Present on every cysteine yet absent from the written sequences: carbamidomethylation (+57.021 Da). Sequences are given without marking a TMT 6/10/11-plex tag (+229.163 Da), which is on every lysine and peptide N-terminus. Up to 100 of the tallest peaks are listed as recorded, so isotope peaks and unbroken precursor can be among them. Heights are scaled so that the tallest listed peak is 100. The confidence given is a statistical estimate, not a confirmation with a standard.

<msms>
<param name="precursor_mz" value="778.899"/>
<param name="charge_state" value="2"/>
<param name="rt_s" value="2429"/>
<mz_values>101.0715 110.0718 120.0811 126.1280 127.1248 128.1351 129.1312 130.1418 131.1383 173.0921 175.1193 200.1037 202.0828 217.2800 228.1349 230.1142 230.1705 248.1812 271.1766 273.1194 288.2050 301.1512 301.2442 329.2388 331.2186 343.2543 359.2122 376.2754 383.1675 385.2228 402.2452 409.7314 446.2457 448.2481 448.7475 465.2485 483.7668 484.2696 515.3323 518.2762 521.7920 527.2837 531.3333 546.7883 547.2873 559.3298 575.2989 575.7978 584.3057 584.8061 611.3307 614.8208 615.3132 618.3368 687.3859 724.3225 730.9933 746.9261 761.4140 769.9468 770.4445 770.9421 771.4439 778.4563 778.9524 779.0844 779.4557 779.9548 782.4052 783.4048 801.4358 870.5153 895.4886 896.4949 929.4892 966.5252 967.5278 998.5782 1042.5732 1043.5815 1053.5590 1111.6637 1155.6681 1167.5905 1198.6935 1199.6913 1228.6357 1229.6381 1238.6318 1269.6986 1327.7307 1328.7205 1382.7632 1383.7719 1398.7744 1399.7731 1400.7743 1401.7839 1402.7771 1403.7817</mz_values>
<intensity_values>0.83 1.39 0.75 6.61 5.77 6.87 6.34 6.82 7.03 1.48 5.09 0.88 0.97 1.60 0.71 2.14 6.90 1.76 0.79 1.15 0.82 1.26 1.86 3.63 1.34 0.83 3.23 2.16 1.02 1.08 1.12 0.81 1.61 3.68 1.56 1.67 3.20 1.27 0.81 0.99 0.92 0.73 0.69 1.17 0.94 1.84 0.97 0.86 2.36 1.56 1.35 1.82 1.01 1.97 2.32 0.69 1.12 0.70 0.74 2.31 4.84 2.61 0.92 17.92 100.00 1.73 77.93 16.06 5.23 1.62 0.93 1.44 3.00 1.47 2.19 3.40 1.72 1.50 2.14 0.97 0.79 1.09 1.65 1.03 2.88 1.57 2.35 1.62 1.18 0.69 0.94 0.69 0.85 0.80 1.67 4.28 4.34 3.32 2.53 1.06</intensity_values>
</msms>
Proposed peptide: YFAGNLASGGAAGAT
Certainty: 99%
Calculated monoisotopic mass: 1555.7834 Da | Bonds covered: 5 of 14 | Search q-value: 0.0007 | Cleavage: one end was not made by the enzyme | Order not fixed by the main ion series: Y1-N5, G9-A11, A12-T15
Identified fragments: immonium F at 120.0811, reporter at 126.1280, reporter at 127.1248, reporter at 128.1351, reporter at 129.1312, reporter at 130.1418, reporter at 131.1383, y2-18 at 173.0921, y3-18 at 230.1142, cleaved tag at 230.1705, y4-18 at 301.1512, b5 at 782.4052, b5+i at 783.4048, b6 at 895.4886, b6+i at 896.4949, b7 at 966.5252, b7+i at 967.5278, b8 at 1053.5590, b11 at 1238.6318

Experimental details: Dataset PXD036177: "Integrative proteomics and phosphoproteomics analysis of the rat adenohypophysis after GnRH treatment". The biological source of the sample is Rattus norvegicus. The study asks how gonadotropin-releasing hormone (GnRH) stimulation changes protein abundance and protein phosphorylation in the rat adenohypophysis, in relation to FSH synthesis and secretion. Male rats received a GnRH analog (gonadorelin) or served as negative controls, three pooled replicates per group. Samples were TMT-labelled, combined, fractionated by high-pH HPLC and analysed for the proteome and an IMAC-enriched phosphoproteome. Experimental condition: material: adenohypophysis; multiplexed conditions: negative control and GnRH (gonadorelin) treated. Protease for the digest: trypsin. Instrument = Q Exactive HF; fragmentation = HCD.